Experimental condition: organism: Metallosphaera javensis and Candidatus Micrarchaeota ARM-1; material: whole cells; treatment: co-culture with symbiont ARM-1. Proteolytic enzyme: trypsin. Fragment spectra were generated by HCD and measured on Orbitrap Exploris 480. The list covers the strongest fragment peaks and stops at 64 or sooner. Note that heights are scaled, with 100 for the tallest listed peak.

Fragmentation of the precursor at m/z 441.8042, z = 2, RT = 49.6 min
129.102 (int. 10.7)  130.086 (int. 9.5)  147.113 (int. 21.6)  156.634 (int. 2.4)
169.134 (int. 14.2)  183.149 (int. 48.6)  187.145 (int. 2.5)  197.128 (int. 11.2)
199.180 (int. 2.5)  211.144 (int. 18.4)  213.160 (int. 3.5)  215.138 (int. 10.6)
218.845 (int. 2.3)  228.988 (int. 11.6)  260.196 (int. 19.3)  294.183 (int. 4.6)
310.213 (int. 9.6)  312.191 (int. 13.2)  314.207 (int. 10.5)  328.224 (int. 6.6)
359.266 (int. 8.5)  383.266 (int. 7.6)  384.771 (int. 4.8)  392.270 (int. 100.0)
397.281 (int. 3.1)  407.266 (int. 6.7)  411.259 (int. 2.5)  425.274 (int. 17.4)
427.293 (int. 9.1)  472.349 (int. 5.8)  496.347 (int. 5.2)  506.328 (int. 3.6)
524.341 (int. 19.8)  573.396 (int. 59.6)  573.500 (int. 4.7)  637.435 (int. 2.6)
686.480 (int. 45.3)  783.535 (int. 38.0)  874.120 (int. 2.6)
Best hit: VPITLIVK 99%
Precursor error: -1.3 ppm; Explained intensity: 88%; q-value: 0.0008; Residues the ladder does not order: none
Interpreted peaks: {"147.113": "y(1)", "359.266": "y(3)", "472.349": "y(4)", "573.396": "y(5)", "686.480": "y(6)", "783.535": "y(7)", "392.270": "y(7)++", "197.128": "b(2)", "310.213": "b(3)", "411.259": "b(4)", "524.341": "b(5)", "637.435": "b(6)", "129.102": "y(1)-H2O", "130.086": "y(1)-NH3", "383.266": "y(7)-H2O++", "506.328": "b(5)-H2O", "169.134": "a(2)", "496.347": "a(5)", "183.149": "int. PI-CO", "187.145": "int. IT-CO", "211.144": "int. PI", "213.160": "int. IV", "215.138": "int. IT", "294.183": "int. PIT-H2O", "312.191": "int. PIT", "328.224": "int. ITL", "425.274": "int. PITL", "427.293": "int. TLIV"}